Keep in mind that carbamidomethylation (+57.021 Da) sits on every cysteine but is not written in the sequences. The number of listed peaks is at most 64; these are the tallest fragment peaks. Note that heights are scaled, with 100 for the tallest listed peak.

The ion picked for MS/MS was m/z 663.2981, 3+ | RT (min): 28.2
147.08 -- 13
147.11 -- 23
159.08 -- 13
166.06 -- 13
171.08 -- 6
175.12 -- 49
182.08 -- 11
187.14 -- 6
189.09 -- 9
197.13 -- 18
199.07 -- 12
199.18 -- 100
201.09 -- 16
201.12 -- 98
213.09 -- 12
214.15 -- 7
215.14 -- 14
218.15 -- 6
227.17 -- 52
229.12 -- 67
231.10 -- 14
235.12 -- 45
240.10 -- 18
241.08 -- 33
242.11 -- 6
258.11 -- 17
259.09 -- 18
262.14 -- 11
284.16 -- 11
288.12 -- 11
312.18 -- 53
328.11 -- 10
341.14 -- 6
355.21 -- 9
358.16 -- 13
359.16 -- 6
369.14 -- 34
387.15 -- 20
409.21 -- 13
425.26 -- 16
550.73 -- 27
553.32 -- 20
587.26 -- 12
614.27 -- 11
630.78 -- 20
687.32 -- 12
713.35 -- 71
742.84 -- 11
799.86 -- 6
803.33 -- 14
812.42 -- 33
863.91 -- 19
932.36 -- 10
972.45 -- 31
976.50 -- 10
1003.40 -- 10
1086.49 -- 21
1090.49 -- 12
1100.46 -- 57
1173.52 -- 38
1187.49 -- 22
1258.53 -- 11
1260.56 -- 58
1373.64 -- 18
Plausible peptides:
* VEEEQLSSNCVCQIHR: 0.90
Calculated mass: 1986.8888 Da
Error: -8.2 ppm
Bonds covered: 13 of 15
Neutral mass: 1986.872 Da
Peak identities:
mz,ion
175.12,y1
201.12,a2
229.12,b2
231.10,int(EE-CO)
240.10,int(EQ-H2O)
241.08,int(EE-H2O)
258.11,int(EQ)
259.09,int(EE)
312.18,y2
358.16,b3
369.14,int(EEQ-H2O)
387.15,int(EEQ)
425.26,y3
553.32,y4
587.26,y9++
630.78,y10++
687.32,y11++
713.35,y5
742.84,y12-NH3++
812.42,y6
972.45,y7
1086.49,y8
1173.52,y9
1258.53,b11-NH3
1260.56,y10
1373.64,y11

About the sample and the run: The biological material was derived from Homo sapiens. Fragmentation method: HCD.